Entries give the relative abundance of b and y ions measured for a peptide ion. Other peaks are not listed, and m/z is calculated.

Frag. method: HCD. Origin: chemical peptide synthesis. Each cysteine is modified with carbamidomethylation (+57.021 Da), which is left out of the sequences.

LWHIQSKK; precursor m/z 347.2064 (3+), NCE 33
147.113	999	y1
275.208	480	y2
300.171	20	b2
362.240	310	y3
370.724	679	y6^2
437.230	450	b3
447.253	30	b7^2
463.764	120	y7^2
490.298	300	y4
603.382	599	y5
740.441	280	y6

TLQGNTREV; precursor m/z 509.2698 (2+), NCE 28
118.086	20	y1
215.139	290	b2
343.198	50	b3
402.204	170	y7^2
403.230	50	y3
450.730	10	b8^2
458.746	40	y8^2
504.278	60	y4
618.321	70	y5
675.342	689	y6
771.411	10	b7
803.401	999	y7
916.485	10	y8

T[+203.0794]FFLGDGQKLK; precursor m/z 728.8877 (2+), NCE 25
147.113	170	y1
260.197	110	y2
388.292	80	y3
429.756	50	y8^2
452.203	20	b2
503.290	999	y9^2
516.350	20	y4
573.372	639	y5
576.824	150	y10^2
599.293	50	b9^2
688.399	130	y6
745.420	849	y7
858.504	579	y8
1005.573	659	y9
1310.663	10	b10